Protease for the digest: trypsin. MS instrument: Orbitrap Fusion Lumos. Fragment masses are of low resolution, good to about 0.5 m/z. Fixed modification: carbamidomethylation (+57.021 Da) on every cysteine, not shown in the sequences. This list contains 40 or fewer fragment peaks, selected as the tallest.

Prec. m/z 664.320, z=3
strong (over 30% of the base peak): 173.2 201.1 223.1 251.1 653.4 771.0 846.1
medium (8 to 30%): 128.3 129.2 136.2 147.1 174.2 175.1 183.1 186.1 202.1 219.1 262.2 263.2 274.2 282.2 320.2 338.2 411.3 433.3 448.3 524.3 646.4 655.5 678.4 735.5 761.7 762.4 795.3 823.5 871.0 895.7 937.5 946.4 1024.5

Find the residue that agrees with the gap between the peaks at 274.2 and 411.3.
Gap 137.1: histidine (H), residue mass 137.1.

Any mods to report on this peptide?
No, there is none to report.

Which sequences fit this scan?
SYSIANSDESNGIELHVR
How sure: 0.99
Other contenders: none

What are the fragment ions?
223.1 is a(2); 653.4 is y(5); 771.0 is y(14)(2+); 251.1 is b(2); 320.2 is b(3)-H2O; 411.3 is y(3); 823.5 is y(7); 136.2 is imm. Y; 1024.5 is y(9); 338.2 is b(3); 524.3 is y(4); 871.0 is y(16)(2+); 175.1 is y(1); 274.2 is y(2); 937.5 is y(8); 735.5 is y(13)(2+); 678.4 is y(12)(2+); 433.3 is b(4)-H2O

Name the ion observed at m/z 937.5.
The peak at m/z 937.5 is assigned to y(8), which represents the last 8 residues (NGIELHVR), charge 1+.

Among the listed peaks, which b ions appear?
b2 and b3.